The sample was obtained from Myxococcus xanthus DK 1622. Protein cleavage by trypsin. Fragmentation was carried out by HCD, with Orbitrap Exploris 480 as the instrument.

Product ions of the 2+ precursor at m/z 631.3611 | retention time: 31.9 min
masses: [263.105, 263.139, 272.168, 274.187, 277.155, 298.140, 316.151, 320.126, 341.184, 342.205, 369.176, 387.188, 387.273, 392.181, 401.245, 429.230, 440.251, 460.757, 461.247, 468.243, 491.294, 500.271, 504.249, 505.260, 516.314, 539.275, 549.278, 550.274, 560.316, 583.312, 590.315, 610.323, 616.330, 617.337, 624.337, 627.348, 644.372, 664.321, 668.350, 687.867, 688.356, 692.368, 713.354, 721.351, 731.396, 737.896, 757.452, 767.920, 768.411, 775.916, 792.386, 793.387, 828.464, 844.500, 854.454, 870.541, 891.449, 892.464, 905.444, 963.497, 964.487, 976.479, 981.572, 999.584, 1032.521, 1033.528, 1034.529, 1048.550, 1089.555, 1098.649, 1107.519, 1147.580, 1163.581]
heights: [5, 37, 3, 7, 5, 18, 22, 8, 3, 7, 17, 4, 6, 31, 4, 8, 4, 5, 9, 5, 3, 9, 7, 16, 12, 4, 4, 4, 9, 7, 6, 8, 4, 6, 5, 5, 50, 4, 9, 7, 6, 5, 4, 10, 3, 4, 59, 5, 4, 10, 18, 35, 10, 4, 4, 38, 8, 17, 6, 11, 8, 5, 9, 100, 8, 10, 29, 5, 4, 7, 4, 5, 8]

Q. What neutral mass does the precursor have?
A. 1260.708 Da, the result of (m/z minus 1.00728) times 2.

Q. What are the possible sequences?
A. YVELIQEIVR
Assignment confidence: confident

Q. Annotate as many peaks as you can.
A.
* 263.139 = b2
* 274.187 = y2
* 342.205 = internal VEL
* 387.273 = y3
* 392.181 = b3
* 491.294 = y8-H2O²⁺
* 505.260 = b4
* 516.314 = y4
* 627.348 = y5-NH3
* 644.372 = y5
* 757.452 = y6
* 870.541 = y7
* 981.572 = y8-H2O
* 999.584 = y8
* 1098.649 = y9

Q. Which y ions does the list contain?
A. y2, y3, y4, y5, y6, y7, y8 and y9.